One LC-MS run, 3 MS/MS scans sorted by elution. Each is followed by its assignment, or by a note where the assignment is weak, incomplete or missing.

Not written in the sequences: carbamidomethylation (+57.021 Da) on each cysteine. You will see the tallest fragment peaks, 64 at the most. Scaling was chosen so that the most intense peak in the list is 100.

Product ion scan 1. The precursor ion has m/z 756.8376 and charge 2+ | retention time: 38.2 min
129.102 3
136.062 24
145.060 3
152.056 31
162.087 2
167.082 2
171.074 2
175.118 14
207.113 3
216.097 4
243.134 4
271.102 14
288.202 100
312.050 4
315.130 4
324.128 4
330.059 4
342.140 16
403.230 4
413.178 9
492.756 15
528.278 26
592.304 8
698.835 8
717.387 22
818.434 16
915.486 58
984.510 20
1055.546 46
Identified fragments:
145.060  b2
175.118  y1
216.097  int SGA
271.102  b4-H2O
288.202  y2
342.140  b5-H2O
403.230  y3
413.178  b6-H2O
492.756  y10-H3PO4²⁺
528.278  y11-H3PO4²⁺
592.304  y13-H3PO4²⁺
717.387  y7
818.434  y8
915.486  y9
984.510  y10-H3PO4
1055.546  y11-H3PO4
Putative peptide: SGSGAAS(+79.97)PTGSAVDIR (0.99)
Mass error: -0.7 ppm | Explained intensity: 79% | Backbone bonds with an ion: 7 of 15 | Protein match: Neuroblast differentiation-associated protein AHNAK (AHNAK, Q09666)

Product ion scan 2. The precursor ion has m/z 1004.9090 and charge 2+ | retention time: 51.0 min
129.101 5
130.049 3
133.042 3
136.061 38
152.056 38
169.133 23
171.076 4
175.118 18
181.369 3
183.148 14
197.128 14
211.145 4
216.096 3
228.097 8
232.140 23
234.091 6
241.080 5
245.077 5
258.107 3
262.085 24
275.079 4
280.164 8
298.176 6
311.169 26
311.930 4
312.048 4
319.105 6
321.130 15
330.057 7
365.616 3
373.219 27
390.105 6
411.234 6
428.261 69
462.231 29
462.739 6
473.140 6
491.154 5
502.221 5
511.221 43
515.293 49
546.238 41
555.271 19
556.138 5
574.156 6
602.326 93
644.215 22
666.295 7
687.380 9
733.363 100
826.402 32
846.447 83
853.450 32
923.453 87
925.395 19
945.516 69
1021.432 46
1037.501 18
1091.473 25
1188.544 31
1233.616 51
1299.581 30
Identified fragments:
133.042  imm C(cam)
169.133  int PV-CO
175.118  y1
197.128  int PV
232.140  y2
234.091  a2
262.085  b2
275.079  int CGG
319.105  b3
390.105  int CGGD
411.234  y4-NH3
428.261  y4
473.140  b5-H2O
491.154  b5
515.293  y5
574.156  int SDQY(+79.97)
602.326  y6
733.363  y7
846.447  y8
945.516  y9
1188.544  y10
1299.581  y11-NH3
Putative peptide: TCGGDSDQY(+79.97)VLMSSPVGR (0.95) / TCGGDS(+79.97)DQYVLMSSPVGR (0.05)
Mass error: -1.6 ppm | Explained intensity: 48% | Backbone bonds with an ion: 12 of 17 | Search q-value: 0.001 | Protein match: Insulin receptor substrate 2 (IRS2, Q9Y4H2)

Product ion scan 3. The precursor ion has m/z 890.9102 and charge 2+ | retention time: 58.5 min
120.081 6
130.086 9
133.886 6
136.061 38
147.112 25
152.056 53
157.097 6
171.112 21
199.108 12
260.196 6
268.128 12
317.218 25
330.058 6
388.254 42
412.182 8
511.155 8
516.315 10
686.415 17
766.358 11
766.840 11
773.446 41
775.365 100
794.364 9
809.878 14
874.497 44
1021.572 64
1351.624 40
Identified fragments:
120.081  imm F
130.086  y1-NH3
147.112  y1
171.112  int GL
199.108  int PT
260.196  y2
317.218  y3
388.254  y4
412.182  b5-H2O
516.315  y5
686.415  y7
766.358  y14-H2O²⁺
773.446  y8
775.365  y14²⁺
809.878  y15-H2O²⁺
874.497  y9
1021.572  y10
1351.624  y12
Putative peptide: SGSPTSY(+79.97)FTSGLQAGLK (0.80) / SGSPTS(+79.97)YFTSGLQAGLK (0.15)
Protein match: Ribonucleoprotein PTB-binding 1 (RAVER1, Q8IY67)

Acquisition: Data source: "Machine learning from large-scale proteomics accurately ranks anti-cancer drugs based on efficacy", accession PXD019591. The analysed material came from Homo sapiens. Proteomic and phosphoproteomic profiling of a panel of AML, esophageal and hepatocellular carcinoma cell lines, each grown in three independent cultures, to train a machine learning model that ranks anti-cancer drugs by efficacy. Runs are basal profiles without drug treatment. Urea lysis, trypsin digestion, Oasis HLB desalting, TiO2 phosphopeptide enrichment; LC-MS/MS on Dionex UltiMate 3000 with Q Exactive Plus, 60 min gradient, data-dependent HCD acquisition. Digestion of the proteins employed trypsin. The experiment used Q Exactive Plus as its mass spectrometer.